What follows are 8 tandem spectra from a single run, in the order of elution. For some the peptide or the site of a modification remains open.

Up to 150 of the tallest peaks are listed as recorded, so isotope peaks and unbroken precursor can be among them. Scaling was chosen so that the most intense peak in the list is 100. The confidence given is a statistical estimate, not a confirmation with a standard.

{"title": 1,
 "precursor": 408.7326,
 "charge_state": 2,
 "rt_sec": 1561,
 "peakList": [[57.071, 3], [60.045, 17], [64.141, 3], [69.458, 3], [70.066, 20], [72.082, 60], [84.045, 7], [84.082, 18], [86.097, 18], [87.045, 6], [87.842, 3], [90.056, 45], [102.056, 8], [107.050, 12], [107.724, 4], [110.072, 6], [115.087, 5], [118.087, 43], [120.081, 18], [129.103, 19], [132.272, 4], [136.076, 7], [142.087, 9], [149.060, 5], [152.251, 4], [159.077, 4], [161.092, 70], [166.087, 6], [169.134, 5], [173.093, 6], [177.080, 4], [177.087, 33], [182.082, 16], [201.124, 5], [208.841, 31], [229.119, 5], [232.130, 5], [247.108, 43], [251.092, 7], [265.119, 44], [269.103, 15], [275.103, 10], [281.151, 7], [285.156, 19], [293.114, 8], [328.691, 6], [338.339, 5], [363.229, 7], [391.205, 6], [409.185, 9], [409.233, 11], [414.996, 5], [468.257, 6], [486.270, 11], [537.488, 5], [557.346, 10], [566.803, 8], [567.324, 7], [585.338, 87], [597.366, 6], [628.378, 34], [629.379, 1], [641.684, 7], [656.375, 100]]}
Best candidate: unassigned
Precursor neutral mass: 815.451 Da

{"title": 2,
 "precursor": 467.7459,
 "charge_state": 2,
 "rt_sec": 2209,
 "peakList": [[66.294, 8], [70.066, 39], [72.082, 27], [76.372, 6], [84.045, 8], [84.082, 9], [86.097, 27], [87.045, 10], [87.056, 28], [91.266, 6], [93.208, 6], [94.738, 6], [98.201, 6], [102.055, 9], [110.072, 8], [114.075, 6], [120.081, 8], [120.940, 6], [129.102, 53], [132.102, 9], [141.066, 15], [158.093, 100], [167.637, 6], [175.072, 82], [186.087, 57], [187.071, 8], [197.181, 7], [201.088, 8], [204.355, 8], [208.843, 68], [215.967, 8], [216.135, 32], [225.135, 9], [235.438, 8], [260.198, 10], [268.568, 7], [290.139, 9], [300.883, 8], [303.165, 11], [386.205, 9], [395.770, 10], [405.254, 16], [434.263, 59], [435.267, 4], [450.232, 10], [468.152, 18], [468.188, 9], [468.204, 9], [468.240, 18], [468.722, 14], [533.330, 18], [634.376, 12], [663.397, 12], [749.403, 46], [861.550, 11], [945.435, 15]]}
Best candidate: NADTVSSKL (98%)
Molecular formula: C38H67N11O16; Monoisotopic mass: 933.4767 Da; Explained intensity: 52%; Backbone bonds with an ion: 6 of 8; Precursor neutral mass: 933.477 Da
Marked peaks: 72.08 imm(V), 84.08 imm(K-17), 86.10 imm(L/I), 87.06 a1, 132.10 y1, 158.09 a2, 175.07 internal SS, 186.09 b2, 187.07 internal AD, 216.14 internal SK, 260.20 y2, 303.17 internal SSK, 434.26 y4, 435.27 y4 M+1, 533.33 y5, 634.38 y6, 749.40 y7

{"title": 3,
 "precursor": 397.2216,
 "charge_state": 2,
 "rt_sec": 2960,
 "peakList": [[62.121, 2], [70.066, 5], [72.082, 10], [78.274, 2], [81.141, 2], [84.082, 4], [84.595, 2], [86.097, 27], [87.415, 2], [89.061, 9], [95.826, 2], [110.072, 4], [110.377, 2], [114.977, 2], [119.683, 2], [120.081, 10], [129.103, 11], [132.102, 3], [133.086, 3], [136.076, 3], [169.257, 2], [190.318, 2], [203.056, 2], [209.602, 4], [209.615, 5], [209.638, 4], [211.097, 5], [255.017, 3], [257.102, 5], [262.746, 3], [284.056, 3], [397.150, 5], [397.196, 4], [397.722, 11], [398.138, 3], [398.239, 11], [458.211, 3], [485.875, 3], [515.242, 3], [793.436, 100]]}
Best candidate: no reliable match
Precursor neutral mass: 792.429 Da

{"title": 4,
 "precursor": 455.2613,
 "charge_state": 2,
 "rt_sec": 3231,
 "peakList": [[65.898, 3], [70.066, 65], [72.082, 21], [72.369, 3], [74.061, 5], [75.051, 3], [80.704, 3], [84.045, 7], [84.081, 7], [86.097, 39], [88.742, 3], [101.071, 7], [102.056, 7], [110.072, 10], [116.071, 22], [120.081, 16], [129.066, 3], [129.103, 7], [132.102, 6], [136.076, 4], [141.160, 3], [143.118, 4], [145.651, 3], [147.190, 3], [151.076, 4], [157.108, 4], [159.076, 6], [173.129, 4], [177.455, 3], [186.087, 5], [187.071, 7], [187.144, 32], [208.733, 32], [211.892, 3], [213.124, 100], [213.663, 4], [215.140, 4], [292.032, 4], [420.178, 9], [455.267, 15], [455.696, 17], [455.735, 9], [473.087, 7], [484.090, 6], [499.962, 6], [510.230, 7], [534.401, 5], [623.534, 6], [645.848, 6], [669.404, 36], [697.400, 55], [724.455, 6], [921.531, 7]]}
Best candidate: unknown
Precursor neutral mass: 908.508 Da

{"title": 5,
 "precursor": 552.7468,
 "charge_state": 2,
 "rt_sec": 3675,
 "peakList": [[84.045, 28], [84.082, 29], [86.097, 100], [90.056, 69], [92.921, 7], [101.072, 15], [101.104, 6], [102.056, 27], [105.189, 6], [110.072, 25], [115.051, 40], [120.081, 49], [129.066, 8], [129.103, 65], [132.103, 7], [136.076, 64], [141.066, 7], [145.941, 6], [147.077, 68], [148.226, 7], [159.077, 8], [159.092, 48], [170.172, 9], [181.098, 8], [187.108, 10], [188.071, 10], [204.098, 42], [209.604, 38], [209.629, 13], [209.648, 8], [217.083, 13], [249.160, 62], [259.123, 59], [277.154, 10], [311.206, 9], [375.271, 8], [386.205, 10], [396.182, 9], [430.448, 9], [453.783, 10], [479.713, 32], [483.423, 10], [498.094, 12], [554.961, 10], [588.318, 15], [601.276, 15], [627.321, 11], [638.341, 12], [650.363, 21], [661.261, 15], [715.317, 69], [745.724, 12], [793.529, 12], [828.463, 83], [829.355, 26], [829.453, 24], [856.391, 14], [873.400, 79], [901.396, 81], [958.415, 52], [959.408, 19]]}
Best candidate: REWEGGWGGA (90%)
Molecular formula: C49H65N15O15; Monoisotopic mass: 1103.4785 Da; Explained intensity: 37%; Backbone bonds with an ion: 5 of 9; Precursor neutral mass: 1103.479 Da
Marked peaks: 84.05 imm(E-18), 90.06 y1, 102.06 imm(E), 129.07 y2-18, 147.08 y2, 159.09 imm(W), 204.10 y3, 479.71 b8(2+), 601.28 b4, 715.32 b6, 873.40 a7, 901.40 b7, 958.42 b8

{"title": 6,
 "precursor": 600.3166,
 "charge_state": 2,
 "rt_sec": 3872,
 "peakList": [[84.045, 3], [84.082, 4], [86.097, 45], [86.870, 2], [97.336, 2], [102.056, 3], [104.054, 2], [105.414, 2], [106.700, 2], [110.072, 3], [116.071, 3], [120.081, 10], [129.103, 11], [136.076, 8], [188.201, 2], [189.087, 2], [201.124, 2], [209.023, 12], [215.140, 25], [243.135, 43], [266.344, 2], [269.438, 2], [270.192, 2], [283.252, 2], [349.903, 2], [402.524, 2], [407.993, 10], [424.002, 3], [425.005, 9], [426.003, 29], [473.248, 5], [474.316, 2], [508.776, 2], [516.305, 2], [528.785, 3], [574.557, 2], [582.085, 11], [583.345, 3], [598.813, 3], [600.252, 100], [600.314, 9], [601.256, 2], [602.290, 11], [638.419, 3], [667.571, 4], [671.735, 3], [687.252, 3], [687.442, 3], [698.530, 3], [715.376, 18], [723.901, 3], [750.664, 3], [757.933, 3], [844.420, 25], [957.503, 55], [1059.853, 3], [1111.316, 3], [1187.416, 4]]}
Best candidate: IEIELENSRP (98%)
Molecular formula: C51H86N14O19; Monoisotopic mass: 1198.6194 Da; Explained intensity: 44%; Backbone bonds with an ion: 6 of 9; Precursor neutral mass: 1198.619 Da
Marked peaks: 84.05 imm(E-18), 86.10 imm(L/I), 102.06 imm(E), 116.07 y1, 215.14 a2, 243.14 b2, 473.25 y4, 602.29 y5, 715.38 y6, 844.42 y7, 957.50 y8

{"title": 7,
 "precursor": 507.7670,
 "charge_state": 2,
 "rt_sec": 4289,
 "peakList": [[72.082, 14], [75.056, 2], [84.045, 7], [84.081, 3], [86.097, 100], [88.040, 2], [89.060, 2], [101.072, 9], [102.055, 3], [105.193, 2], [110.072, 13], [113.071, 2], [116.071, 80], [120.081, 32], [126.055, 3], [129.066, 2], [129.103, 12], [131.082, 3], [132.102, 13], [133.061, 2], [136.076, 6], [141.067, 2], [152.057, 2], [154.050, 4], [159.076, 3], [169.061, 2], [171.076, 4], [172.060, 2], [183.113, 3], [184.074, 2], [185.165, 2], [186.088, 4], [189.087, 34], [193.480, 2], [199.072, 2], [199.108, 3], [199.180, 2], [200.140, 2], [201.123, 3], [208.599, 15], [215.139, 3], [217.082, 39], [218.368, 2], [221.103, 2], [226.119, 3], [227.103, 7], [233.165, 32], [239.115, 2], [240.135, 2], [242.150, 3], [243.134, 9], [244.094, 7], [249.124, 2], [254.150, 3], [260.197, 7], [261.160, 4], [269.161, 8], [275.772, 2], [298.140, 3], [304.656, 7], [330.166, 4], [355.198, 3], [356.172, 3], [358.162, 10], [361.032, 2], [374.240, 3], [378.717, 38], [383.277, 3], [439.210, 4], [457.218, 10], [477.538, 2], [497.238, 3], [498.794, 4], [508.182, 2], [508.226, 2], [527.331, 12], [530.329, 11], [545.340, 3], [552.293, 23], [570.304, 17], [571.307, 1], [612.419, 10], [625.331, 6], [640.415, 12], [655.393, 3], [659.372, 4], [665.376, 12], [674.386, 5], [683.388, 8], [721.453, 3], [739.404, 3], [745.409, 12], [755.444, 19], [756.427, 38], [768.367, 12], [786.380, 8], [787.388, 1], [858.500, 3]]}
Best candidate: no peptide assigned
Precursor neutral mass: 1013.519 Da

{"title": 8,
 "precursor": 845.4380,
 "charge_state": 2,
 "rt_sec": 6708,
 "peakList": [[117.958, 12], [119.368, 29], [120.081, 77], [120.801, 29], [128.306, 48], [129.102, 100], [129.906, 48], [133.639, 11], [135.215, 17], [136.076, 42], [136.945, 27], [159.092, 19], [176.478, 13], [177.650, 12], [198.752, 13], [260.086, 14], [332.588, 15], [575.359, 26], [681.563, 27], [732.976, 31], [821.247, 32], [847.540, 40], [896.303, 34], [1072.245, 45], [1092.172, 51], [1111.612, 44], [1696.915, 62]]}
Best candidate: none found
Precursor neutral mass: 1688.861 Da

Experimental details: The biological source of the sample is Homo sapiens. Sample details: material: ovarian tumor tissue; clinical group: high-grade serous ovarian carcinoma; extract: MHC class I immunoprecipitated peptides (W6/32). No protease step here; the peptides were measured undigested. Which instrument? Q Exactive HF.